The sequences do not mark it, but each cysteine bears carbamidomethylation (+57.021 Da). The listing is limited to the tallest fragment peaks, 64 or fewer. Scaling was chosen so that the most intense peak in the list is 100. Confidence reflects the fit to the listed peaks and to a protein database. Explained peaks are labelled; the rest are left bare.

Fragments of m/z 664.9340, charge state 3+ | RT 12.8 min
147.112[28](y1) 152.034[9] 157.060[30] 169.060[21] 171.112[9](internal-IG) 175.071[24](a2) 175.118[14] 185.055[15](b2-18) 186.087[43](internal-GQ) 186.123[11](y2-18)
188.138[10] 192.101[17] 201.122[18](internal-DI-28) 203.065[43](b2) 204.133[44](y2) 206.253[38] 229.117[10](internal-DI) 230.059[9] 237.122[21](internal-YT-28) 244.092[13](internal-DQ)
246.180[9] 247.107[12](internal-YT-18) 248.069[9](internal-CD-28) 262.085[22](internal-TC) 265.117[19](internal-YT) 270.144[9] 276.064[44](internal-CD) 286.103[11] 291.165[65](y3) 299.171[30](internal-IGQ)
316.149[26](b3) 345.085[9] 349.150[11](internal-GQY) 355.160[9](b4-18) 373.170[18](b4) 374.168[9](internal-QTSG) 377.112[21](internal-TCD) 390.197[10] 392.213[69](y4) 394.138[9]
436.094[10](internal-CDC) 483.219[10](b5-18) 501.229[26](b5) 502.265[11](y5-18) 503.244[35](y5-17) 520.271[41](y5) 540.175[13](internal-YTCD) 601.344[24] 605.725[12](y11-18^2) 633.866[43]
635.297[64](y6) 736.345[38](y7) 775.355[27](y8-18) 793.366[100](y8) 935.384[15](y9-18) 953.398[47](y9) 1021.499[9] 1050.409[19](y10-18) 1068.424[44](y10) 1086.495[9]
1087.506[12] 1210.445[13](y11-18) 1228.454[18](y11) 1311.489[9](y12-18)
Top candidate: SDIGQYTCDCGTDQTSGK 0.99
Modified residues: only the fixed ones
Elemental formula: C77H121N23O35S2
Error: -1.8 ppm
Intensity explained: 80%
Bond coverage: 15 of 17
Protein: Titin (Ttn, A2ASS6)
Precursor neutral mass: 1991.780 Da
Stretches of unproven order: S1-D2, Y6-T7

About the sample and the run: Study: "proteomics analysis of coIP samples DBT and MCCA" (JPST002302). Material from Mus musculus was analysed. Experimental condition: genotype: wild type; treatment: anti-MCCA antibody pull-down. The digest was prepared with trypsin. Instrument = Q Exactive; fragmentation = HCD.